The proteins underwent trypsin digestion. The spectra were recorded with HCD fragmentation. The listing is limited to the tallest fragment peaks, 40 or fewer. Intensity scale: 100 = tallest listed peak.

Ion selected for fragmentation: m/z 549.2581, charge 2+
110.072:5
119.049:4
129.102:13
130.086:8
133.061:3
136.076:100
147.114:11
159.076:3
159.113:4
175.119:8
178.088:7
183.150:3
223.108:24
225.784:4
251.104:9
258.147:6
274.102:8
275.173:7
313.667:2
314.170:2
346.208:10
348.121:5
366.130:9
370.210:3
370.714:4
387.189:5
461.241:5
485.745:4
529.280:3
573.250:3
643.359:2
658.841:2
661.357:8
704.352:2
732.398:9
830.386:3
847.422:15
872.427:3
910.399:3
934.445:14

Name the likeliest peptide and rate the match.
- YSDALSDAQK, 0.99

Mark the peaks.
129.10 = y1-18, 130.09 = y1-17, 136.08 = Y immonium, 147.11 = y1, 223.11 = a2, 251.10 = b2, 258.15 = y2-17, 275.17 = y2, 346.21 = y3, 348.12 = b3-18, 366.13 = b3, 387.19 = int(SDAL), 461.24 = y4, 661.36 = y6, 732.40 = y7, 830.39 = y8-17, 847.42 = y8, 934.45 = y9